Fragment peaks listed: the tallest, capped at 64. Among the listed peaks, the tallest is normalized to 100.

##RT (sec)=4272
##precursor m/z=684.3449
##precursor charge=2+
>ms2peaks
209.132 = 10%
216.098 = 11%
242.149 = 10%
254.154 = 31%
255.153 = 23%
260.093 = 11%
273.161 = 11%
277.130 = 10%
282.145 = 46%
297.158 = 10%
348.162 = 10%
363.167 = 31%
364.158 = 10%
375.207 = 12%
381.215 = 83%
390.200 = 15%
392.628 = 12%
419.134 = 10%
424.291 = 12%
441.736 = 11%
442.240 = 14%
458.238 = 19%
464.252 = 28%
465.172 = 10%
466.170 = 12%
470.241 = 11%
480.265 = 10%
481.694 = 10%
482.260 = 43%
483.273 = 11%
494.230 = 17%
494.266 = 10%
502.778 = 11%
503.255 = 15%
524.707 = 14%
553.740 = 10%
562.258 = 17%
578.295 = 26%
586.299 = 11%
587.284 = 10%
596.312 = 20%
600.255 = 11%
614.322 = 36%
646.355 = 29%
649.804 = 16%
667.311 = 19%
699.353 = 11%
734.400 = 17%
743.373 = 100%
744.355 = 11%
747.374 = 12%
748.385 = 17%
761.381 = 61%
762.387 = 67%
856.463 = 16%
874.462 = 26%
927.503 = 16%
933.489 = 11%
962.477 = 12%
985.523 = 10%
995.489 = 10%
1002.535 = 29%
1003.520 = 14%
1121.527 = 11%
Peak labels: 743.373 = b6-18 | 381.215 = b3-18 | 761.381 = b6 | 282.145 = b2-18 | 482.260 = b4-18 | 614.322 = b5 | 363.167 = internal-TNF | 1002.535 = b9 | 874.462 = b7 | 596.312 = b5-18 | 494.230 = y5 | 856.463 = b7-18 | 927.503 = b8-18 | 375.207 = internal-NFL | 744.355 = b6-17 | 216.098 = internal-TN | 985.523 = b9-17 | 348.162 = y3-18
Assignment: (cam)-EIVTNFLAGFEA
Reliability: speculative

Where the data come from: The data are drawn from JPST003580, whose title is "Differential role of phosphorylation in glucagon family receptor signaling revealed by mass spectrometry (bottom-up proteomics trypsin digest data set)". The sample under study is from Homo sapiens. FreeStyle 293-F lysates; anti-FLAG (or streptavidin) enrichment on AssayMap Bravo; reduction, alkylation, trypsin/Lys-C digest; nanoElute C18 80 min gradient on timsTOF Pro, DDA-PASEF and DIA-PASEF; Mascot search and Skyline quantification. Experimental condition: strain: FreeStyle 293-F; material: cells; treatment: vehicle (DMSO); time: 10 min. The digesting enzyme was trypsin.